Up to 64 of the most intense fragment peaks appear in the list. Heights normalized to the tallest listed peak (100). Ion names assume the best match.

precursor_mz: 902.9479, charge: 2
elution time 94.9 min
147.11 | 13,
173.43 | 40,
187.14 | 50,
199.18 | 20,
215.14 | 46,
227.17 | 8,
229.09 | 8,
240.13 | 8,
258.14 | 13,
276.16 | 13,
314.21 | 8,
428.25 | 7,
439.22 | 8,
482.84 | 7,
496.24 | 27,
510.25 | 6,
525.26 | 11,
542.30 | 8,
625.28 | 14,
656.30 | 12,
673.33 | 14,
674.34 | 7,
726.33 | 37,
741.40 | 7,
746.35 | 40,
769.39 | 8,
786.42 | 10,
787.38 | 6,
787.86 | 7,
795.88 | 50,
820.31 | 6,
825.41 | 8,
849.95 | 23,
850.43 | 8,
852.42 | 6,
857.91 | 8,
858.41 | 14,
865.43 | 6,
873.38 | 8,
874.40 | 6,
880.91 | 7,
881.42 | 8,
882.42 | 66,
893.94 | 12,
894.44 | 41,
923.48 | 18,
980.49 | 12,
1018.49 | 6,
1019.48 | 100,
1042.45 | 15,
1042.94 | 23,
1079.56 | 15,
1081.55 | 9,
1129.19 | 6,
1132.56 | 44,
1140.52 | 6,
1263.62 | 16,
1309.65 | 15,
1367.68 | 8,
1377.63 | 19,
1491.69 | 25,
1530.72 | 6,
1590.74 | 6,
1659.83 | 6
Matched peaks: y1 = 147.11, a2 = 187.14, b2 = 215.14, int(NN) = 229.09, y2-H2O = 258.14, y2 = 276.16, b3 = 314.21, b4 = 428.25, y3 = 439.22, y4 = 496.24, y9 2+ = 510.25, b5-NH3 = 525.26, b5 = 542.30, y5 = 625.28, b6-NH3 = 656.30, b6 = 673.33, y6 = 726.33, y13 2+ = 746.35, b7-NH3 = 769.39, b7 = 786.42, y14-NH3 2+ = 787.38, y14 2+ = 795.88, y7 = 825.41, y15 2+ = 852.42, y8 = 882.42, precursor-H2O 2+ = 893.94, precursor-NH3 2+ = 894.44, b8 = 923.48, b9 = 980.49, y9 = 1019.48, b10 = 1079.56, y10 = 1132.56, y11 = 1263.62, b12 = 1309.65, y12 = 1377.63, y13 = 1491.69, y14 = 1590.74
Peptide candidates: {"TLVNNMIHGVTEGYEK": "high"}
Chemical formula: C78H125N21O26S
Calculated monoisotopic mass: 1803.8825 Da
Mass error: -0.7 ppm
Bonds covered: 15 of 15
Observed mass: 1803.881 Da
Order taken from the database: none

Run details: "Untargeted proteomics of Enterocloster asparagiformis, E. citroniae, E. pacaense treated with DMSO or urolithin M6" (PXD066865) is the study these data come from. Sample conditions: material: cell lysate; treatment: vehicle (DMSO); time: 4 h. The peptides come from proteins digested with trypsin. The spectra were recorded on Orbitrap Fusion.